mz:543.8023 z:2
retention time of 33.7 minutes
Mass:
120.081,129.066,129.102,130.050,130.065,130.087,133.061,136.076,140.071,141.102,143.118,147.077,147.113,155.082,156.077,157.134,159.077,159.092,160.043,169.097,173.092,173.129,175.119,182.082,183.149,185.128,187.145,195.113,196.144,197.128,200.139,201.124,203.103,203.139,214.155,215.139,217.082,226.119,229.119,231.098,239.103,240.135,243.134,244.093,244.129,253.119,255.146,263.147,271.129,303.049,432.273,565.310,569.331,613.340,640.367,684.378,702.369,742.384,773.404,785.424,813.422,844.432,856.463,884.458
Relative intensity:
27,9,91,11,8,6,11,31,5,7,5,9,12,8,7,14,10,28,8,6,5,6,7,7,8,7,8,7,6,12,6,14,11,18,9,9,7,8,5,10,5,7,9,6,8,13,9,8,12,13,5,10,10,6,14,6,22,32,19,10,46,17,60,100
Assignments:
* 203.14 = y2 +IA
* 613.34 = b6
* 742.38 = b7 +E
* 813.42 = b8 +A
* 884.46 = b9 +A
* 185.13 = y2-H2O
* 569.33 = y6-H2O
* 785.42 = a8
* 856.46 = a9
Peptide call: GQRASLEAAIA
ID confidence: fair
Observed mass: 1085.590 Da

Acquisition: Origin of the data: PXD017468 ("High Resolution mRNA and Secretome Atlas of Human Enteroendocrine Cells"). The sample was sourced from Homo sapiens. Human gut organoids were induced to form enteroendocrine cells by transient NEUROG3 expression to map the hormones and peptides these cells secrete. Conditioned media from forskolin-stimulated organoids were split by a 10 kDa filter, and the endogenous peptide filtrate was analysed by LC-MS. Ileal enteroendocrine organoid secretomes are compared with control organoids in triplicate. The sample: material: organoid conditioned medium; treatment: forskolin; dose: 10 µM; time: 24 h secretion after 5 days differentiation; extract: 10 kDa filtrate, endogenous peptides. Proteolysis: trypsin. Precursors were fragmented using HCD; instrument: Q Exactive HF.